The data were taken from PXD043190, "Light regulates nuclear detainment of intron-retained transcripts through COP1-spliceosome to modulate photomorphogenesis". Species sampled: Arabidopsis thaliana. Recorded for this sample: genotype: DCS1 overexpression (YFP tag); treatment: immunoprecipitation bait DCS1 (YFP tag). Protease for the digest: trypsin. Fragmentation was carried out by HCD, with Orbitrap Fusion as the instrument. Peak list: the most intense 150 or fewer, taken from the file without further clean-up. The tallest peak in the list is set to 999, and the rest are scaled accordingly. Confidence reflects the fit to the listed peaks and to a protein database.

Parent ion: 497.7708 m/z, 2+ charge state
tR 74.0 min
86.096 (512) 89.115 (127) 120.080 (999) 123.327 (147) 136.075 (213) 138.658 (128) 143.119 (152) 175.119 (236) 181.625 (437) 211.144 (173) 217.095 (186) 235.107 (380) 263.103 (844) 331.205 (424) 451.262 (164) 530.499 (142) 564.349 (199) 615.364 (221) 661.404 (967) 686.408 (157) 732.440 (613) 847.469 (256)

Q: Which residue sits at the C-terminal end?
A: R, that is, arginine.

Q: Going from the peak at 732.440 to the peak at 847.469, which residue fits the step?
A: A residue mass of 115.027, that of aspartate (D), matches the observed gap of 115.029.

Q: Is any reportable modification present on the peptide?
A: No, nothing to report.

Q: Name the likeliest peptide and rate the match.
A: FDAPLIYR
Reliability: 99%

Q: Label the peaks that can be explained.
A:
immonium F 120.080
y5 661.404
b2 263.103
y6 732.440
immonium L/I 86.096
y5++ 331.205
a2 235.107
y7 847.469
y1 175.119
immonium Y 136.075
y4 564.349
internal PL 211.144
y3 451.262

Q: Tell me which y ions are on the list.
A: y1, y3, y4, y5, y6 and y7.